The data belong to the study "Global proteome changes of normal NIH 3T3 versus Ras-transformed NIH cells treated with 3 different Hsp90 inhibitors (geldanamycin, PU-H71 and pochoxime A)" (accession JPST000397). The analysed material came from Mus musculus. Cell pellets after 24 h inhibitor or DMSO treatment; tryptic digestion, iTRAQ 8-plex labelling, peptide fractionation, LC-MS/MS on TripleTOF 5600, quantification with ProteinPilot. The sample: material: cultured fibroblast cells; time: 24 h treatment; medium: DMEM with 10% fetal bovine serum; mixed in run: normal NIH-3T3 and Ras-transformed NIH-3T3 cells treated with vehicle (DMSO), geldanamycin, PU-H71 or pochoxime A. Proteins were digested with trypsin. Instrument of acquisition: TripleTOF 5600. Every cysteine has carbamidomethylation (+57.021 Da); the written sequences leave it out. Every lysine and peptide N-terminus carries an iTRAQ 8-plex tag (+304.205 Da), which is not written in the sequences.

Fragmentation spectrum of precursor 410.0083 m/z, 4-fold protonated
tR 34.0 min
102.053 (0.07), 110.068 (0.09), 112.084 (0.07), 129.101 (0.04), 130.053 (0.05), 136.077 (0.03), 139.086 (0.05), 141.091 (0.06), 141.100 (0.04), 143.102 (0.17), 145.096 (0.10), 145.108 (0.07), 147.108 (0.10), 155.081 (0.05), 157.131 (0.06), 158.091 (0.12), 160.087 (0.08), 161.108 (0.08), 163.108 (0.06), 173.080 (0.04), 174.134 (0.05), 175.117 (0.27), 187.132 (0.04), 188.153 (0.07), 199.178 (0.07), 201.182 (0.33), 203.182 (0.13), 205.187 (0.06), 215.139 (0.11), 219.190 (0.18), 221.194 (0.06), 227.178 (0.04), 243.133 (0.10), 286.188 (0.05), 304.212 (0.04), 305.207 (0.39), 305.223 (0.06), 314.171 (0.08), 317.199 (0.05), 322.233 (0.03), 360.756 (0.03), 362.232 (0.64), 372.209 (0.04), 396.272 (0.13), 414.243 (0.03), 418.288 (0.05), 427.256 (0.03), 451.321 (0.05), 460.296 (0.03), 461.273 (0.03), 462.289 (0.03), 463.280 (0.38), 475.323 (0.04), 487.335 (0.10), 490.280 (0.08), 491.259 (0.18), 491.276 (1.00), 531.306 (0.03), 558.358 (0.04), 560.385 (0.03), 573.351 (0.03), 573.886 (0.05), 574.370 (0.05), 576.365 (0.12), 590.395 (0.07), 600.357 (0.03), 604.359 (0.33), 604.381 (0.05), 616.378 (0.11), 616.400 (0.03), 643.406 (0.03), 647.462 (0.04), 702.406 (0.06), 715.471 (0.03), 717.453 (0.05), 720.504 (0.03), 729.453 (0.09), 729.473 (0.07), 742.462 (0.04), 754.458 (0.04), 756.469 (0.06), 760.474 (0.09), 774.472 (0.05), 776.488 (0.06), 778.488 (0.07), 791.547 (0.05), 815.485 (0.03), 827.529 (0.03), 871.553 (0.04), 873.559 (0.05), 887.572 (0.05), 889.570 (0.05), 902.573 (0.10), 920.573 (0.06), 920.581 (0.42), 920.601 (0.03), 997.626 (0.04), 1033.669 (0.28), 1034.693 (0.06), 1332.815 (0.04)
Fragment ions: 102.053 is immonium E | 158.091 is y1-NH3 | 175.117 is y1 | 215.139 is internal EL-CO | 243.133 is internal EL | 304.212 is y2++ | 314.171 is internal LEA | 360.756 is y3++ | 362.232 is b1 | 396.272 is y4++ | 427.256 is internal LLEA | 463.280 is a2 | 491.276 is b2 | 573.886 is y7++ | 576.365 is a3 | 590.395 is y2-NH3 | 604.359 is b3 | 717.453 is b4 | 720.504 is y3 | 791.547 is y4 | 902.573 is y5-H2O | 920.581 is y5 | 1033.669 is y6
Candidate: GELLEAIKR [99%]
Modified residues: only the fixed ones | Elemental formula: C59[13C]14H129N19[15N]2O20 | Calculated monoisotopic mass: 1636.0133 Da | Precursor mass error: -5.6 ppm | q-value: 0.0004 | Organism: Mus musculus | Neutral mass: 1636.004 Da | Stretches of unproven order: none